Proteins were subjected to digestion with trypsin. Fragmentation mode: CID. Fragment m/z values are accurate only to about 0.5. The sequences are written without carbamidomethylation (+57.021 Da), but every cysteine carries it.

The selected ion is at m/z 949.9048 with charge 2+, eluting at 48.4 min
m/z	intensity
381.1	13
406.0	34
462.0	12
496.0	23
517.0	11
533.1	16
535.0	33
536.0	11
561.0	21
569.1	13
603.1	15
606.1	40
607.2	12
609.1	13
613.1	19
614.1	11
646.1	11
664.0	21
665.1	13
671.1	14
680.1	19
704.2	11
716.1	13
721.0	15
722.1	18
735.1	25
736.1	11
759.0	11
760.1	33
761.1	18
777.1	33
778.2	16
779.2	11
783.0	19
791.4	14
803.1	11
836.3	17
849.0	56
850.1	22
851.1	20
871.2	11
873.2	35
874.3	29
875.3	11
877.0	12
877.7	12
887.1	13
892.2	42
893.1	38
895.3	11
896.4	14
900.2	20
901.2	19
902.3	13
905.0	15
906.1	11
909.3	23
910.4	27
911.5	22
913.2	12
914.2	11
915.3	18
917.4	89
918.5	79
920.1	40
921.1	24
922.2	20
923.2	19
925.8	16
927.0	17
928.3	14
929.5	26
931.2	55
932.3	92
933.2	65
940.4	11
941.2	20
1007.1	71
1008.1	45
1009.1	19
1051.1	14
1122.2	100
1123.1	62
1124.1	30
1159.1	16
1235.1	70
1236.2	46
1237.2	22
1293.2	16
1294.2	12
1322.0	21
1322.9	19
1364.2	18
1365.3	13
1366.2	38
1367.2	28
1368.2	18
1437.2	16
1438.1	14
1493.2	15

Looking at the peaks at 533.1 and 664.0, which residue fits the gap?
Taking the difference yields 130.9, in agreement with methionine (M), residue mass 131.0.

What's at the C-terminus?
R, arginine.

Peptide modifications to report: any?
No reportable modification.

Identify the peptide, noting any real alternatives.
1. FGEQAMLDSANEAEACR (very strong)

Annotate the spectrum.
1122.2	y10
1007.1	y9
1235.1	y11
1123.1	y10 M+1
849.0	y7
1236.2	y11 M+1
1008.1	y9 M+1
892.2	b8
920.1	y8
606.1	y5
1366.2	y12
406.0	y3
777.1	b7
535.0	y4
760.1	b7-NH3
1367.2	y12 M+1
735.1	y6
921.1	y8 M+1
850.1	y7 M+1
664.0	b6
761.1	b7-NH3 M+1
533.1	b5
778.2	b7 M+1
607.2	y5 M+1
462.0	b4
517.0	y4-H2O
646.1	b6-H2O
536.0	y4 M+1
736.1	y6 M+1

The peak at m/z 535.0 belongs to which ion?
m/z 535.0, ion y4, the last 4 residues (EACR), charge 1+.

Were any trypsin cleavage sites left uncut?
Missed sites: 0.

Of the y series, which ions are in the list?
y3, y4, y5, y6, y7, y8, y9, y10, y11 and y12.